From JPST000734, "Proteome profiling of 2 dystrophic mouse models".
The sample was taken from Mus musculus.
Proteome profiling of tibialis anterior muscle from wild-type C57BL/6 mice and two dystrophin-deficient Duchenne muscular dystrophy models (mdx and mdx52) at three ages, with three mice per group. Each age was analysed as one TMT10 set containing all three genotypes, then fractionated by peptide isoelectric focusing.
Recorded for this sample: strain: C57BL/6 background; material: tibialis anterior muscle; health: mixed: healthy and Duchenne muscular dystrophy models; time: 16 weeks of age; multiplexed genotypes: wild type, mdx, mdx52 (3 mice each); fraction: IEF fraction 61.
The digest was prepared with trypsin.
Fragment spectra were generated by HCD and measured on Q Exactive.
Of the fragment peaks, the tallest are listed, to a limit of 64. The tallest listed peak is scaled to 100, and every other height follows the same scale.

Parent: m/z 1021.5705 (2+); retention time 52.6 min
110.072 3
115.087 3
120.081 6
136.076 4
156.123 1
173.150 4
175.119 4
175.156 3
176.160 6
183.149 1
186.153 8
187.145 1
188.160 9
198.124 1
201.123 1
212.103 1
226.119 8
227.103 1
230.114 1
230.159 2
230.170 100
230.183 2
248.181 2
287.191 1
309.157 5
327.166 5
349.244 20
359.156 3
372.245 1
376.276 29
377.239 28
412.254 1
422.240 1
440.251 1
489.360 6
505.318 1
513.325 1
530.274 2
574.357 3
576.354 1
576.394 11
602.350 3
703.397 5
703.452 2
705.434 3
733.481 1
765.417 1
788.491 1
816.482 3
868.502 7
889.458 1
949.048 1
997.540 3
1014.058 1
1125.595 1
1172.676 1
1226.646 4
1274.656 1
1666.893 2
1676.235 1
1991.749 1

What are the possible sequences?
  (+229.16)-FPQTITQEYESIK(+229.16) | 99%

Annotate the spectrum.
120.081 is imm(F), 136.076 is imm(Y), 198.124 is internal PQ-CO, 201.123 is internal SI, 212.103 is internal QT-H2O, 226.119 is internal PQ, 230.114 is internal QT, 230.170 is intact tag, 309.157 is internal PQT-H2O, 327.166 is internal PQT, 349.244 is a_1, 359.156 is internal TQE, 376.276 is y_1, 377.239 is b_1, 440.251 is internal PQTI, 489.360 is y_2, 574.357 is a_3, 576.394 is y_3, 602.350 is b_3, 703.397 is b_4, 705.434 is y_4, 788.491 is a_5, 816.482 is b_5, 868.502 is y_5, 997.540 is y_6, 1125.595 is y_7, 1226.646 is y_8